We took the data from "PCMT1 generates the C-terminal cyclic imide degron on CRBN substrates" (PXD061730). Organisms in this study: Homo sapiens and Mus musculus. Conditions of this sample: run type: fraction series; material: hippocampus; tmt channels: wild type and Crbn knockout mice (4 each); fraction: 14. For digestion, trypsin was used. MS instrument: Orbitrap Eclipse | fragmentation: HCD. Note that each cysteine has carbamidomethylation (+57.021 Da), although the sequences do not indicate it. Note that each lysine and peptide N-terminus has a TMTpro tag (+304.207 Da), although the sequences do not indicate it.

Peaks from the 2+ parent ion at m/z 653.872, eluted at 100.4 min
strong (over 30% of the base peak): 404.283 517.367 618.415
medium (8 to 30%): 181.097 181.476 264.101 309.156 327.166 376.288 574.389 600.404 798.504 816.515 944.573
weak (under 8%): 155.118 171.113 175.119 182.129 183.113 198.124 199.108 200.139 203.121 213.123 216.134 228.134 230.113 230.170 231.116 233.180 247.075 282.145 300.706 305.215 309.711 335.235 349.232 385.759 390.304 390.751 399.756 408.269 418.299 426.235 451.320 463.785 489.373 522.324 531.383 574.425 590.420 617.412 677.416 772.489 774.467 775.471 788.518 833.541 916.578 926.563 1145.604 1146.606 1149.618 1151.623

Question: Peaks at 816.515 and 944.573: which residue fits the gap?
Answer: Measured gap 128.058 versus residue mass 128.059: a match to glutamine (Q).

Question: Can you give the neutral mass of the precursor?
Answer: Neutral mass: 1305.729 Da; formula: (m/z − 1.00728) × 2.

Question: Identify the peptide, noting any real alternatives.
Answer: VLTPTQVMN
Estimated confidence: 0.99
Alternative assignments: none in contention

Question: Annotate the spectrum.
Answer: 171.113 TP-CO internal, 181.097 TP-H2O internal, 199.108 TP internal, 200.139 QV-CO internal, 203.121 VM-CO internal, 228.134 QV internal, 230.113 TQ internal, 231.116 VM internal, 247.075 y2-NH3, 264.101 y2, 305.215 intact tag, 309.156 PTQ-H2O internal, 327.166 PTQ internal, 376.288 a1, 404.283 b1, 426.235 PTQV internal, 489.373 a2, 517.367 b2, 590.420 a3, 600.404 b3-H2O, 618.415 b3, 788.518 a5, 798.504 b5-H2O, 816.515 b5, 916.578 a6, 926.563 b6-H2O, 944.573 b6

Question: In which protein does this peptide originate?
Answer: Phosphatidylethanolamine-binding protein 1 (Pebp1, P70296, Mus musculus), residues 40 to 48.